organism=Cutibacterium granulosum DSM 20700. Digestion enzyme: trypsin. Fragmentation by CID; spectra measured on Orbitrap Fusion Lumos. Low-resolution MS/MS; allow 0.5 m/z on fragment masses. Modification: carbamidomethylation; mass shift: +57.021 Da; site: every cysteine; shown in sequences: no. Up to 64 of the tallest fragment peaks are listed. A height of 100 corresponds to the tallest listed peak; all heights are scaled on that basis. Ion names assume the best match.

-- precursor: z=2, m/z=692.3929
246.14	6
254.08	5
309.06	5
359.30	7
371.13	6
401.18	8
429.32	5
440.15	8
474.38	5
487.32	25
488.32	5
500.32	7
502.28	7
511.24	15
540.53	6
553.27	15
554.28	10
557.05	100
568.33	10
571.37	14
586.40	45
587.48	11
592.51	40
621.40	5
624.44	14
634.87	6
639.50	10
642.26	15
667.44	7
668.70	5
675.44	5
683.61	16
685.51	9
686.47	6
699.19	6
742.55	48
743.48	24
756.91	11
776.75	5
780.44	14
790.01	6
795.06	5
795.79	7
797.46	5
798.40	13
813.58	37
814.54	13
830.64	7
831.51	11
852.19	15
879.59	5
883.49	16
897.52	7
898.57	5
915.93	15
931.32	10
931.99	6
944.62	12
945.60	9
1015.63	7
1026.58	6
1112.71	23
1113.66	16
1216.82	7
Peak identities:
246.14,y2 +AR
359.30,y3 +L
487.32,y4 +Q
586.40,y5 +V
685.51,y6 +V
742.55,y7 +G
813.58,y8 +A
944.62,y9 +M
1015.63,y10 +A
1112.71,y11 +P
557.05,y11^2+
592.51,y12^2+ +A
571.37,b6
642.26,b7 +A
798.40,b9 +GV
897.52,b10 +V
568.33,y5-18
667.44,y6-18
254.08,b3-18
553.27,b6-18
624.44,b7-18
780.44,b9-18
879.59,b10-18
683.61,precursor-18^2+
488.32,y4 13C
587.48,y5 13C
743.48,y7 13C
814.54,y8 13C
898.57,b10 13C
945.60,y9 13C
1113.66,y11 13C
Suggested sequence: LSAPAMAGVVQLAR (confidence 99%)
Mods: none; Molecular formula: C60H106N18O17S; Error: +0.6 ppm; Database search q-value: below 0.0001